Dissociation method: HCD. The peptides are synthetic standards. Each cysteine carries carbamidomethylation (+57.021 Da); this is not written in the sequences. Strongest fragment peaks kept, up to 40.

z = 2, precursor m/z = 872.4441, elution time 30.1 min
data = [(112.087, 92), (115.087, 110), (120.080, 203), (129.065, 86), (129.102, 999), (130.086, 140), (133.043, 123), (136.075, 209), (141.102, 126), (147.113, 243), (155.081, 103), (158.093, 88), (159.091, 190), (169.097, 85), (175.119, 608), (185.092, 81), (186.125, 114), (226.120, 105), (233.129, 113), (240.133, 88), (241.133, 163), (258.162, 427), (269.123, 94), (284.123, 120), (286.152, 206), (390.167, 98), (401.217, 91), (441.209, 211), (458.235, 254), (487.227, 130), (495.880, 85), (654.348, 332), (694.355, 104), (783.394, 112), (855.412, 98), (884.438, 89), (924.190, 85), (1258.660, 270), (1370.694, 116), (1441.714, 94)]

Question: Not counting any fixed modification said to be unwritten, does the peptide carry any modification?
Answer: No, none to report.

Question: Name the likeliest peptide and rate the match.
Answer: WVAPSYRTEPVPGER
Confidence in the match: very strong

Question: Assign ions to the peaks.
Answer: imm(R-NH3) 112.087 | imm(Y) 136.075 | internal-AP-CO 141.102 | internal-PG 155.081 | y1-NH3 158.093 | imm(W) 159.091 | internal-AP 169.097 | y1 175.119 | internal-PS 185.092 | a2 258.162 | internal-PGE 284.123 | b2 286.152 | y4-NH3 441.209 | y4 458.235 | y6 654.348 | y12^2 694.355 | y7 783.394 | y8 884.438 | y12-NH3 1370.694 | y13-NH3 1441.714